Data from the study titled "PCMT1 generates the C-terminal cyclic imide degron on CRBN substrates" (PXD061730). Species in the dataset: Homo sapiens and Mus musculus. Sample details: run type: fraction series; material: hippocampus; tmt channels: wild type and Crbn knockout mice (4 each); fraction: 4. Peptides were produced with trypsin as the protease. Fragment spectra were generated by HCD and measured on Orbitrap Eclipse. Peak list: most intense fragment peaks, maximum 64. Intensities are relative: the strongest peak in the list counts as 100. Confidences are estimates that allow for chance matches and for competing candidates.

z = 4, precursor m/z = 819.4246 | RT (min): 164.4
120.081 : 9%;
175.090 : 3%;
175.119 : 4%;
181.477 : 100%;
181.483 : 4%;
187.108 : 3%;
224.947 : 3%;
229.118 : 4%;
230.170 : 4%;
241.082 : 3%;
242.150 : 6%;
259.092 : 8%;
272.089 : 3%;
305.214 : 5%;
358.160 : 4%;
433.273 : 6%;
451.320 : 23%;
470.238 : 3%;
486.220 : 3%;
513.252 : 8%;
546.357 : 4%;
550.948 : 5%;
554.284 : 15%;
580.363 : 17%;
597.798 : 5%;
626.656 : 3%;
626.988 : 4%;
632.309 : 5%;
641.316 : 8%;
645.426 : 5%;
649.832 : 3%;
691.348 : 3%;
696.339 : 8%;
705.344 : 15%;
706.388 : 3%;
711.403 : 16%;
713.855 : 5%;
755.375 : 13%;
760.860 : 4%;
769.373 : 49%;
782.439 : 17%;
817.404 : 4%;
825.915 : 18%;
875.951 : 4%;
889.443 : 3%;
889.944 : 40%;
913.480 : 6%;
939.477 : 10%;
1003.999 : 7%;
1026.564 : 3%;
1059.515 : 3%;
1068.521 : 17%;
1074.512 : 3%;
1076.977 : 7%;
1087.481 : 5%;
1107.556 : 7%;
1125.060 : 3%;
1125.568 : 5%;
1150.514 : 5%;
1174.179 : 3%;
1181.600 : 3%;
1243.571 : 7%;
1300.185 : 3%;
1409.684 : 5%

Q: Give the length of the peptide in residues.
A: Number of residues: 23.

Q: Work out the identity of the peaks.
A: 451.320 [y1 +K[+304.2071]]; 580.363 [y2 +E]; 711.403 [y3 +M]; 782.439 [y4 +A]; 913.480 [y5 +M]; 1026.564 [y6 +L]; 1107.556 [b7]; 554.284 [b7 2+]; 597.798 [b8 2+ +S]; 641.316 [b9 2+ +S]; 1409.684 [b10 +Q]; 705.344 [b10 2+]; 769.373 [b11 2+ +Q]; 825.915 [b12 2+ +L]; 889.944 [b13 2+ +Q]; 939.477 [b14 2+ +V]; 1003.999 [b15 2+ +E]; 1068.521 [b16 2+ +E]; 1125.060 [b17 2+ +L]; 1181.600 [b18 2+ +L]; 632.309 [b9-H2O 2+]; 696.339 [b10-H2O 2+]; 760.860 [b11-NH3 2+]; 817.404 [b12-NH3 2+]; 1059.515 [b16-H2O 2+]; 229.118 [int VE]; 241.082 [int EE-H2O]; 242.150 [int QL]; 259.092 [int EE]; 358.160 [int VEE]; 486.220 [int QVEE]; 305.214 [intact tag]; 1125.568 [b17 2+ iso1]

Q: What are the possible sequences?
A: [+304.2071]-REDSLSDSSQQLQVEELLMAMEK[+304.2071], probability 0.99